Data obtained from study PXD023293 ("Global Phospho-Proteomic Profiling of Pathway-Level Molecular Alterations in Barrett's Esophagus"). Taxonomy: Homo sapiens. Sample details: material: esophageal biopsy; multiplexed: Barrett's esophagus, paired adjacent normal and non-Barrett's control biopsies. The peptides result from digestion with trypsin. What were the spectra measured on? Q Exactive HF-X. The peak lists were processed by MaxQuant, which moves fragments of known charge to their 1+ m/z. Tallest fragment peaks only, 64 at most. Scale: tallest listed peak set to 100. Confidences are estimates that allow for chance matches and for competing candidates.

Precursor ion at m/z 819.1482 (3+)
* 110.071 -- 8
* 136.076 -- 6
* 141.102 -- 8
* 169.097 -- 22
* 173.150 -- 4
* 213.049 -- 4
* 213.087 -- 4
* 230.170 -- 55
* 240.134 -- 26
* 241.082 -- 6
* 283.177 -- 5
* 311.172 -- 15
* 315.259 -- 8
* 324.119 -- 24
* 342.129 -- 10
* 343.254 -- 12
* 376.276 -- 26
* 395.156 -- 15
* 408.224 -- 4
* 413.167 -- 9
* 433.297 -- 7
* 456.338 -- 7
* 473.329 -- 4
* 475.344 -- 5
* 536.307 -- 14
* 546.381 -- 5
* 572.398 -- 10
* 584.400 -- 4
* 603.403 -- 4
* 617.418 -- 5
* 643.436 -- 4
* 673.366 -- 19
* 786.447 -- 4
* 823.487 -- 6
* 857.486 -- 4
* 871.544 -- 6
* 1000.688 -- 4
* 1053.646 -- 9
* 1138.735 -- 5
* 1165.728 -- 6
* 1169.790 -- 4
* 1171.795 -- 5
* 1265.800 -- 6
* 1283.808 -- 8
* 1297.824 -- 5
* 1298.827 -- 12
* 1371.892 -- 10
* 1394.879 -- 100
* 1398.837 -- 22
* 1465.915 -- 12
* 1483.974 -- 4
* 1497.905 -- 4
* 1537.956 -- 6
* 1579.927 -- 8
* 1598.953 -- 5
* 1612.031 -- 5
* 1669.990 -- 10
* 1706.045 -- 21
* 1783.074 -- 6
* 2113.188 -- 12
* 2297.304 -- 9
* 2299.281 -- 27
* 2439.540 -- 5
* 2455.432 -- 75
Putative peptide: (tmt)-ILQINK(tmt)DDVTALHC(cam)K(tmt)
P(correct): 0.99
Alternative assignments: nothing close
Modifications: a TMT 6/10/11-plex tag on the N-terminus, a TMT 6/10/11-plex tag on K6, carbamidomethylation on C14 and a TMT 6/10/11-plex tag on K15
Chemical formula: C100[13C]12H190N25[15N]3O30S
Monoisotopic mass: 2454.4237 Da
Cleavages seen: 11 of 14
Source protein: Signal recognition particle subunit SRP72 (SRP72, O76094)
Protein positions: 37-51
Taxon: Homo sapiens
Assignments:
* 110.071 = imm. H
* 230.170 = tag ion
* 315.259 = a1
* 343.254 = b1
* 376.276 = y1
* 456.338 = b2
* 536.307 = y2
* 584.400 = b3
* 673.366 = y3
* 786.447 = y4
* 857.486 = y5
* 1265.800 = b7-H2O
* 1283.808 = b7
* 1398.837 = b8
* 1497.905 = b9
* 1598.953 = b10
* 1669.990 = b11
* 1783.074 = b12
* 2113.188 = y14
* 2455.432 = precursor